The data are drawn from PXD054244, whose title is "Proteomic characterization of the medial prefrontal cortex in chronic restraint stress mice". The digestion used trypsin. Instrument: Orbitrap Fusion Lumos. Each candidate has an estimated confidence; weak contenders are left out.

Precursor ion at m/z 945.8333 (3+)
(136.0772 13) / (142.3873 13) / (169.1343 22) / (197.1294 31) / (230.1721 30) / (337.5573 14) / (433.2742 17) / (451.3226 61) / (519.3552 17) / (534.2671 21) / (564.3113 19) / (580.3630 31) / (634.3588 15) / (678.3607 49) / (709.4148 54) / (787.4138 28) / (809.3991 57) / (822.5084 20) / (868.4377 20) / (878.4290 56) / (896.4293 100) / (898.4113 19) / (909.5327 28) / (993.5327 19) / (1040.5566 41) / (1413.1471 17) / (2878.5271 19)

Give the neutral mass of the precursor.
Multiplying (m/z − 1.00728) by 3 gives a neutral mass of 2834.478 Da.

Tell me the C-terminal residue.
K (lysine).

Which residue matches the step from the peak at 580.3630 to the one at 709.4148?
The observed gap, 129.0518, agrees with the residue mass of glutamate (E), 129.0426.

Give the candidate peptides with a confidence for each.
(tmtpro)-QMNMSPPPGNAGPVIMSLEEK(tmtpro)
Reliability: firm, 99%

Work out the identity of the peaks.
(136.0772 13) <unknown> / (142.3873 13) <unknown> / (169.1343 22) <internal PV-28> / (197.1294 31) <internal PV> / (230.1721 30) <unknown> / (337.5573 14) <unknown> / (433.2742 17) <b(1)> / (451.3226 61) <y(1)> / (519.3552 17) <unknown> / (534.2671 21) <internal PPPGNA> / (564.3113 19) <b(2)> / (580.3630 31) <y(2)> / (634.3588 15) <unknown> / (678.3607 49) <b(3)> / (709.4148 54) <y(3)> / (787.4138 28) <unknown> / (809.3991 57) <b(4)> / (822.5084 20) <unknown> / (868.4377 20) <a(5)> / (878.4290 56) <b(5)-18> / (896.4293 100) <b(5)> / (898.4113 19) <unknown> / (909.5327 28) <y(5)> / (993.5327 19) <unknown> / (1040.5566 41) <y(6)> / (1413.1471 17) <unknown> / (2878.5271 19) <unknown>

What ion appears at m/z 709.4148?
The peak at m/z 709.4148 is the ion y(3), which here means the last 3 residues (EEK), charge 1+.